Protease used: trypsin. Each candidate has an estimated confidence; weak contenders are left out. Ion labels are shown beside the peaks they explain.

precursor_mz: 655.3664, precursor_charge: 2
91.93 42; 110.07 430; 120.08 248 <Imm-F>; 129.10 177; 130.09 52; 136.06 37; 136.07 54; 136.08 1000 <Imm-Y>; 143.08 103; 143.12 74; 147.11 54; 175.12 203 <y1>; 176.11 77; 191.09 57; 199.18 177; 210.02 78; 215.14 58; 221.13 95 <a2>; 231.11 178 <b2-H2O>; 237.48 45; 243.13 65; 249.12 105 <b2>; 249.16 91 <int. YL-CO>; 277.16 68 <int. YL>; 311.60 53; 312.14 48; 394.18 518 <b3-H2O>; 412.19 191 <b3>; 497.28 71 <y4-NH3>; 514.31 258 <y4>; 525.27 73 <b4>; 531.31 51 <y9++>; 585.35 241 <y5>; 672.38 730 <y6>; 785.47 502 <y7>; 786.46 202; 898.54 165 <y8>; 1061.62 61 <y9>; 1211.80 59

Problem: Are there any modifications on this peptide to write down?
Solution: No modifications to list.

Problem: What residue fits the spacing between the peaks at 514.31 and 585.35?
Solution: A gap of 71.04 fits alanine (A), residue mass 71.04.

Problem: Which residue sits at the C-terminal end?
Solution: Residue: arginine (R).

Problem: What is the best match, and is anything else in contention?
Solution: FTYLISAPNKR (almost certain)